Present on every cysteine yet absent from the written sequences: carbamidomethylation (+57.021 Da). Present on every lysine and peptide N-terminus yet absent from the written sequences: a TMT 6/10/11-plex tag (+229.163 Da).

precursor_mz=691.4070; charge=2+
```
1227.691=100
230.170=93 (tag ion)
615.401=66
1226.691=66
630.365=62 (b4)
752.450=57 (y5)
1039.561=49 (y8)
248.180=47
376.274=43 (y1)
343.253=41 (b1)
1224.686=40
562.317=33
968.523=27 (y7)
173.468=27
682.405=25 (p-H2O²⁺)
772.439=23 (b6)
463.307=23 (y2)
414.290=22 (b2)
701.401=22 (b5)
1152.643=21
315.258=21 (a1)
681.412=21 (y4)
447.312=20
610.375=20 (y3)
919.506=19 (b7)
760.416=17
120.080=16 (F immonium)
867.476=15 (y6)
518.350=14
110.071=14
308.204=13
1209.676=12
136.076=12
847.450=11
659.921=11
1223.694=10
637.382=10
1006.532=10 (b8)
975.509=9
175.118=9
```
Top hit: LATDAAFSK (99%)
Mods: only the fixed ones
Formula: C57[13C]8H106N12[15N]2O18
Calculated mass: 1380.8019 Da
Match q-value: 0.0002
From protein: Glycosyl transferase CAP10 domain-containing protein (CTHT_0049090, G0SB68)
Location: 400-408
Precursor neutral mass: 1380.799 Da
Order not fixed by the main ion series: none

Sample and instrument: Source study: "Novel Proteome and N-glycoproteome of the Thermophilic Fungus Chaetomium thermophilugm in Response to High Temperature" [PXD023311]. Material from Thermochaetoides thermophila was analysed. The sample: strain: CGMCC 3.17990; material: mycelium; medium: CCM medium; time: 3 days growth; temperature: 30, 50 and 55 °C mixed in one TMT set; fraction: 10. The proteins were cleaved with trypsin. Acquired on Q Exactive Plus with HCD.